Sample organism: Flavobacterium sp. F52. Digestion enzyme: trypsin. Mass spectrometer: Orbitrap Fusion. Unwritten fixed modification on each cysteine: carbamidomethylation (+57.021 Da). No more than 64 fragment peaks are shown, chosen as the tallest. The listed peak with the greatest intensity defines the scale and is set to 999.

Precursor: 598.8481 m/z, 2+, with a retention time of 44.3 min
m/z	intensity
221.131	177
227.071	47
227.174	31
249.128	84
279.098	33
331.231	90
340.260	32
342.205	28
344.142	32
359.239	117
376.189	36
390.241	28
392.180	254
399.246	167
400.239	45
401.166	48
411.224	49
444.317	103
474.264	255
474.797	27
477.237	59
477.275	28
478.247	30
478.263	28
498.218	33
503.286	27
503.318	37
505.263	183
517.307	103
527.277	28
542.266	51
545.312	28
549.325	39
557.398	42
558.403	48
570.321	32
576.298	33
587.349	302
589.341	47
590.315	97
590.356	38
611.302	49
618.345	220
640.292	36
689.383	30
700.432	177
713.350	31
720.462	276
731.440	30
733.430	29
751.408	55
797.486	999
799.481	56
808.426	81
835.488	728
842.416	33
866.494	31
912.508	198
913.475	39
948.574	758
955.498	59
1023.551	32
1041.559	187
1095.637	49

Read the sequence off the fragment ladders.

Since the precursor at m/z 598.8481 has charge 2+, its neutral mass is 1195.682 Da.

The y-ion series, read from the C-terminus, with a start of 19.018 (water plus a proton):
y? 331.231: +312.213 = perhaps R + R
y? 444.317: +113.086 = L/I
y? 557.398: +113.081 = L/I
y? 720.462: +163.064 = Y
y? 835.488: +115.026 = D
y? 948.574: +113.086 = L/I
y? 1095.637: +147.063 = F
Step from the final y ion to the whole peptide (MH+): 101.05 = T

b-ion series, N-terminus onward, starting at 1.007 (a proton):
b2 249.128: +248.121 = tentatively F + T, order unknown
b4 477.237: +228.109 = tentatively D + L/I, or E + V, or M + P, order unknown
b5 640.292: +163.055 = Y

So far the sequence reads TFLDYLL[gap 312.213], with masses in place of the unread parts. Leu and Ile weigh the same, so both are written L.

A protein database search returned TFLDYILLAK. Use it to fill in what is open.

The gap of 312.213 is LAK, calculated 312.216.
Calculated mass 1195.685 Da; observed 1195.682 Da.

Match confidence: 99%
Marked peaks: 331.231 y3 +LAK, 444.317 y4 +L, 557.398 y5 +I, 720.462 y6 +Y, 835.488 y7 +D, 948.574 y8 +L, 474.797 y8^2+, 1095.637 y9 +F, 249.128 b2 +TF, 477.237 b4 +LD, 640.292 b5 +Y, 221.131 a2, 340.260 int ILL, 392.180 int LDY, 503.318 int YILL, 505.263 int LDYI